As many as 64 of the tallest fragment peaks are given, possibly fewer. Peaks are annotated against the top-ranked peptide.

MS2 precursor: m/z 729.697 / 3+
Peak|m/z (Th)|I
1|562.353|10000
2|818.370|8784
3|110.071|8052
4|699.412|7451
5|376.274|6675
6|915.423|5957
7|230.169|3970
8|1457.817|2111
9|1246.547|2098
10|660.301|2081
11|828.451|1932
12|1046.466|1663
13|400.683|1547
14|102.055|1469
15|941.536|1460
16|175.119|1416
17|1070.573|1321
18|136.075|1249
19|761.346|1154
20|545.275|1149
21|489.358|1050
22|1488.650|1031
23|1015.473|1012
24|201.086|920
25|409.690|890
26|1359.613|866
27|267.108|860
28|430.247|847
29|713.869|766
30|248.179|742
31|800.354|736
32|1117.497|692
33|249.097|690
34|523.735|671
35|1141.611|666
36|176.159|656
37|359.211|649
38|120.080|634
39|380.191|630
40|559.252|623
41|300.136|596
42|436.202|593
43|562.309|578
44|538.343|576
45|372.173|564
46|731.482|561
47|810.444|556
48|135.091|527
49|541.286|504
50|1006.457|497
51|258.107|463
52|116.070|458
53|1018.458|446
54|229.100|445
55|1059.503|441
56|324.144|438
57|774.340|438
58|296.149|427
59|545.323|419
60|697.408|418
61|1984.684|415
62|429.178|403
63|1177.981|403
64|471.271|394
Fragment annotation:
- imm E, 102.06
- imm H, 110.07
- int AE, 201.09
- int PM, 229.10
- whole tag, 230.17
- int EH-H2O, 249.10
- int EH, 267.11
- int HW-CO, 296.15
- int PMA, 300.14
- int HW, 324.14
- b1, 359.21
- int ELE, 372.17
- y1, 376.27
- int LEH, 380.19
- int PMAE, 429.18
- b2, 430.25
- y5++, 471.27
- b3, 545.28
- y2-NH3, 545.32
- y7-H2O++, 562.31
- y2, 562.35
- b4, 660.30
- y3, 699.41
- y10++, 713.87
- b5, 761.35
- b6-H2O, 800.35
- y4-H2O, 810.44
- b6, 818.37
- y4, 828.45
- b7, 915.42
- y5, 941.54
- b8, 1046.47
- y6, 1070.57
- b9, 1117.50
- y7, 1141.61
- b10, 1246.55
- b11, 1359.61
- b12, 1488.65
Proposed peptide: (tmt)-EADDTGPMAELEHWK(tmt)
Certainty: high, 99%
Mods: a TMT 6/10/11-plex tag on the N-terminus and a TMT 6/10/11-plex tag on K15
Elemental formula: C90[13C]8H149N21[15N]2O31S
Calculated mass: 2186.0720 Da
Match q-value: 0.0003
From protein: Dynein heavy chain tail domain-containing protein (NEMVEDRAFT_v1g40874, A7SWB5)
Position in protein: 259-273
Precursor neutral mass: 2186.069 Da

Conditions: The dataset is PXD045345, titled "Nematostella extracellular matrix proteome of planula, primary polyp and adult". Organism: Nematostella vectensis. Recorded for this sample: material: decellularized mesoglea (extracellular matrix). The digestion used trypsin. Acquired on Q Exactive.